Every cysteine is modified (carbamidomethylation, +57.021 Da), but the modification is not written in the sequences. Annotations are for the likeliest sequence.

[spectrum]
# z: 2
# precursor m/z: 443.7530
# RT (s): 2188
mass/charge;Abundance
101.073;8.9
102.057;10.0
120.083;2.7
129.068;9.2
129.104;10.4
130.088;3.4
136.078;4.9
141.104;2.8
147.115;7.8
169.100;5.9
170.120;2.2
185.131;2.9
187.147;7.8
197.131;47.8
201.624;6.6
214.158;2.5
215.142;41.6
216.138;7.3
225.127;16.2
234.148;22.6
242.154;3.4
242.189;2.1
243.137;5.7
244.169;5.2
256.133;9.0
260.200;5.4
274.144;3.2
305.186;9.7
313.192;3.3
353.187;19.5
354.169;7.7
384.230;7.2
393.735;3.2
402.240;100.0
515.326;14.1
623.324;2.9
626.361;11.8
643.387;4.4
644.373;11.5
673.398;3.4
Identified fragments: y4 402.240; a2 215.142; y2 234.148; b2-H2O 225.127; y5 515.326; y6-H2O 626.361; y6 644.373; y1-H2O 129.104; a1 102.057; y3 305.186; internal PAS 256.133; y1 147.115; b3-H2O 354.169; y2-H2O 216.138; y4-H2O 384.230; y4(2+) 201.624; internal PA 169.100; b2 243.137; y1-NH3 130.088; internal PA-CO 141.104
Possible peptides:
- EIQ(+0.98)IPASK	fairly high, 85%
- EIQIPASK via the M+1 peak	very low, 10%
A deamidated peptide is hard to tell from a heavier isotope of the unmodified one.
Error: +12.1 ppm
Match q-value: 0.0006
Taxon: Brochothrix thermosphacta
Order not shown by the fragments: E1-I2

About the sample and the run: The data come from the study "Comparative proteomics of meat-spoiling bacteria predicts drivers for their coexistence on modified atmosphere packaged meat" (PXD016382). Recorded for this sample: material: bacterial cells; medium: meat simulation medium; time: exponential growth phase. The peptides come from proteins digested with trypsin. Run on Q Exactive HF-X, fragmented with HCD.